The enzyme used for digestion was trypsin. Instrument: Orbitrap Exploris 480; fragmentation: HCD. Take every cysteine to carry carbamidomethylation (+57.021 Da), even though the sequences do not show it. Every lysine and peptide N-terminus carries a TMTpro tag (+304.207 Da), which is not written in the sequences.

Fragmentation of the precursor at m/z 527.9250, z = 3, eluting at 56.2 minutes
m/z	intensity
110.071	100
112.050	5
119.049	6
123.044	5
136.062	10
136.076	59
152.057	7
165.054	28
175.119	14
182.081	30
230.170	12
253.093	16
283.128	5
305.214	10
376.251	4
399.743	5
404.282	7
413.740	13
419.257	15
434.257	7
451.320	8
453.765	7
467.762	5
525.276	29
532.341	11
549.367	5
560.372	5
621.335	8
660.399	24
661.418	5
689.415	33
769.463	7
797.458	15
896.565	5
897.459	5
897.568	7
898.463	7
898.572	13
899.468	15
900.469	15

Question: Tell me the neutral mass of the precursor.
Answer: That works out to 1580.753 Da: (m/z − 1.00728) × 3.

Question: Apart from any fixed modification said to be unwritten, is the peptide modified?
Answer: None to report.

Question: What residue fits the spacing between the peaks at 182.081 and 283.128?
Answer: Here the gap is 101.047, a match for threonine (T) with its residue mass of 101.048.

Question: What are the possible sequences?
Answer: NLQHHDYSTY (0.99)

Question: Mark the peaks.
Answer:
  182.081 y1
  283.128 y2
  419.257 b1
  532.341 b2
  660.399 b3
  797.458 b4
  467.762 b5²⁺
  525.276 b6²⁺
  769.463 a4
  253.093 internal HD
  110.071 Imm-H
  136.076 Imm-Y
  305.214 tag ion